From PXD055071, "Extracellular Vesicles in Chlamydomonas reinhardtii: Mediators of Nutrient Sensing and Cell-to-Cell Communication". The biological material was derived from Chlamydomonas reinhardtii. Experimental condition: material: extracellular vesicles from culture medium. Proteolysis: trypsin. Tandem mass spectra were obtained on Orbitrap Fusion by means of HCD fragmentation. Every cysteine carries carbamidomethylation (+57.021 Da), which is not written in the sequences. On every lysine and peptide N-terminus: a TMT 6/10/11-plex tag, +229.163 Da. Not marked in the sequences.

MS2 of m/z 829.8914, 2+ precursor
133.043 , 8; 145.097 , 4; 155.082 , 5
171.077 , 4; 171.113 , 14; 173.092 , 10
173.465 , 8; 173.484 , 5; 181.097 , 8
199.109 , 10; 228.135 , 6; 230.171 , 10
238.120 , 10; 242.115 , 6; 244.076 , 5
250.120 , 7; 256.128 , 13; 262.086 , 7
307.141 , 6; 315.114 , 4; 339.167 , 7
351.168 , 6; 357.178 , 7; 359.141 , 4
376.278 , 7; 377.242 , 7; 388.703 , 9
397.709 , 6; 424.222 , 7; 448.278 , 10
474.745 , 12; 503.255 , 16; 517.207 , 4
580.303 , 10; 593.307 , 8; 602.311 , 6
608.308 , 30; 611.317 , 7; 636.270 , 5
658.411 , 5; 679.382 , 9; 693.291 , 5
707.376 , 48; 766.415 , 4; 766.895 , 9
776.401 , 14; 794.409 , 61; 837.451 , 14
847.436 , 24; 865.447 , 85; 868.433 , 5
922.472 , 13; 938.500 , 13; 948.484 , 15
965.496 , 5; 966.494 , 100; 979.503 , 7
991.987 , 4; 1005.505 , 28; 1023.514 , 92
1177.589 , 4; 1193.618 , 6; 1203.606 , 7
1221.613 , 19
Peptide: FACVSATGPTCTAS
Reliability: 99%
Elemental formula: C66[13C]4H112N17[15N]O24S2
Calculated monoisotopic mass: 1657.7643 Da
Precursor error: +2.4 ppm
Bond coverage: 9 of 13
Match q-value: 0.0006
Specificity: one end was not made by the enzyme
Peak identities: y(6) at 636.27; y(7) +G at 693.29; b(1) +F at 377.24; b(2) +A at 448.28; b(3) +C at 608.31; b(4) +V at 707.38; b(5) +S at 794.41; b(6) +A at 865.45; b(7) +T at 966.49; b(8) +G at 1023.51; b(10) +PT at 1221.61; b(5)-H2O at 776.40; b(6)-H2O at 847.44; b(7)-H2O at 948.48; b(8)-H2O at 1005.51; b(10)-H2O at 1203.61; a(4) at 679.38; a(5) at 766.42; a(6) at 837.45; a(7) at 938.50; a(10) at 1193.62; int(AT-CO) at 145.10; int(GP) at 155.08; int(PT-CO) at 171.11; int(AT) at 173.09; int(PT-H2O) at 181.10; int(PT) at 199.11; int(TGP-H2O) at 238.12; int(TC-H2O) at 244.08; int(TGP) at 256.13; int(TC) at 262.09; int(TGPT) at 357.18; int(PTC) at 359.14; immonium C(cam) at 133.04; cleaved tag at 230.17